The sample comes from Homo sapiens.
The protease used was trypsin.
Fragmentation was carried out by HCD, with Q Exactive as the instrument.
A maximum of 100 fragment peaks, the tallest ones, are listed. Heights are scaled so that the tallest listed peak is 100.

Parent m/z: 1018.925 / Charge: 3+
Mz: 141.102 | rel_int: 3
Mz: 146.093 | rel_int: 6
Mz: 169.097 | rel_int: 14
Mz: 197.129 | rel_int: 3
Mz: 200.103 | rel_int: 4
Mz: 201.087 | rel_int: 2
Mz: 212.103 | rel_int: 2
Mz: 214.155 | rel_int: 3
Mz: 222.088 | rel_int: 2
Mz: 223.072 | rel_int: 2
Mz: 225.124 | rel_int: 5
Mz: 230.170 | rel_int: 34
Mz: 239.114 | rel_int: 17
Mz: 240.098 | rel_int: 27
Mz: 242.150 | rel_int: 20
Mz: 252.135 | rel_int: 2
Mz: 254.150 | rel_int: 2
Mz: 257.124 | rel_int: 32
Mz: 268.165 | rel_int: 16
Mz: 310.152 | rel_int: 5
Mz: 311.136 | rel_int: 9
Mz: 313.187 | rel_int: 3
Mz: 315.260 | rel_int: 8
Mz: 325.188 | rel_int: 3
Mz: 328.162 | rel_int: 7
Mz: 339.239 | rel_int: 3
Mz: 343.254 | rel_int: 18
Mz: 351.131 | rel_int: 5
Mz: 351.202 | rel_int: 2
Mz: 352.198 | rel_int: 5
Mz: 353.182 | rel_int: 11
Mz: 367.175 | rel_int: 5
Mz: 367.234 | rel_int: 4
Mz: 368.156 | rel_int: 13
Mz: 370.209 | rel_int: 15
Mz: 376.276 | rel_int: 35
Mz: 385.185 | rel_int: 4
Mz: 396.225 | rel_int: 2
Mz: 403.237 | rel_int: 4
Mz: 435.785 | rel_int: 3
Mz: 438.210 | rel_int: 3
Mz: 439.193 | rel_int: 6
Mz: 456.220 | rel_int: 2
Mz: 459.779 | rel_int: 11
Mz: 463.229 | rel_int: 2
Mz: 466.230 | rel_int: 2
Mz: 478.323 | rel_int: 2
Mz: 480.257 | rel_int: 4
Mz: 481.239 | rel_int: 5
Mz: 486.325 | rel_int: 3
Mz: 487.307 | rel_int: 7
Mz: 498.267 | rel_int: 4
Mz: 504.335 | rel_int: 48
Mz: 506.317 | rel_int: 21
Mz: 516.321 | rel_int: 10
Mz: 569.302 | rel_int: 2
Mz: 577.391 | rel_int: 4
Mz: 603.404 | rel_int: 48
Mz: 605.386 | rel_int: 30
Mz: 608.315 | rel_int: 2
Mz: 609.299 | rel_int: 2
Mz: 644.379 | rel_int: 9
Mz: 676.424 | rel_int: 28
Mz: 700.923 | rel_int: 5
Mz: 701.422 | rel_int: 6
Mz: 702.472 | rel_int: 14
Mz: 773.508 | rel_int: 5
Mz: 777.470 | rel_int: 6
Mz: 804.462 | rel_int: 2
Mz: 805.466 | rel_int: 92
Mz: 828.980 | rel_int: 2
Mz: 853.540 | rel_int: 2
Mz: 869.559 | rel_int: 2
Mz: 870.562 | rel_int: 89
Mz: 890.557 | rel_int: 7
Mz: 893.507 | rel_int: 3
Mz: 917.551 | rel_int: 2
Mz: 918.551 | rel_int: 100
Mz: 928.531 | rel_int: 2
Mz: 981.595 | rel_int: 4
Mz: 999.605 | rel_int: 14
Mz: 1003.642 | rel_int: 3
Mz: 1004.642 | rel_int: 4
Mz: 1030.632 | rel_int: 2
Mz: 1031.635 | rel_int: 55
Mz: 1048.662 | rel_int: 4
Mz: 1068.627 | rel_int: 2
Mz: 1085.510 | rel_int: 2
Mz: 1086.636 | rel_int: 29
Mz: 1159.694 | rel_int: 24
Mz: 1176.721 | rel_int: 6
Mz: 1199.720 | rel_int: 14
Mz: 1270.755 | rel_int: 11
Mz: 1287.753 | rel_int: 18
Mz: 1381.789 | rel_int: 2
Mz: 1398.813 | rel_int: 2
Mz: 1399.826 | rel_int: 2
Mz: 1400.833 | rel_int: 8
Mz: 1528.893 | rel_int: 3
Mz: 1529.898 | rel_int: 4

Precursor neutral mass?
With 1.00728 as the proton mass, (m/z − 1.00728) × 3 = 3053.753 Da.

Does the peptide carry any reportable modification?
Yes. Present: a TMT 6/10/11-plex tag on the N-terminus and a TMT 6/10/11-plex tag on K23.

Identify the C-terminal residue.
K, that is, lysine.

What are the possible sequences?
[TMT6plex]-IYVAELIQQLQQQALSEPAVVQK[TMT6plex]
Match probability: 0.99

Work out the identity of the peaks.
141.102 internal PA-CO; 169.097 internal PA; 200.103 internal QA; 201.087 internal AE; 214.155 internal IQ-CO; 230.170 cleaved tag; 242.150 internal IQ; 257.124 internal QQ; 268.165 internal PAV; 313.187 internal QAL; 315.260 a1; 328.162 internal QQA; 343.254 b1; 367.234 internal PAVV; 370.209 internal IQQ; 376.276 y1; 385.185 internal QQQ; 435.785 y6++; 456.220 internal QQQA; 478.323 a2; 486.325 y2-H2O; 487.307 y2-NH3; 498.267 internal QQLQ; 504.335 y2; 506.317 b2; 577.391 a3; 603.404 y3; 605.386 b3; 676.424 b4; 702.472 y4; 773.508 y5; 777.470 a5; 805.466 b5; 853.540 y6-NH3; 870.562 y6; 890.557 a6; 918.551 b6; 981.595 y7-H2O; 999.605 y7; 1003.642 a7; 1004.642 a7 M+1; 1031.635 b7; 1068.627 y8-H2O; 1086.636 y8; 1159.694 b8; 1199.720 y9; 1270.755 y10; 1287.753 b9; 1381.789 y11-NH3; 1398.813 y11; 1399.826 y11 M+1; 1400.833 b10; 1528.893 b11; 1529.898 b11 M+1

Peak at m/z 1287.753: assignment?
You are looking at b9 at m/z 1287.753, which corresponds to the first 9 residues (IYVAELIQQ), charge 1+.

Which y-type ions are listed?
y1, y2, y3, y4, y5, y6, y7, y8, y9, y10 and y11.

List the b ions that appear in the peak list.
b1, b2, b3, b4, b5, b6, b7, b8, b9, b10 and b11.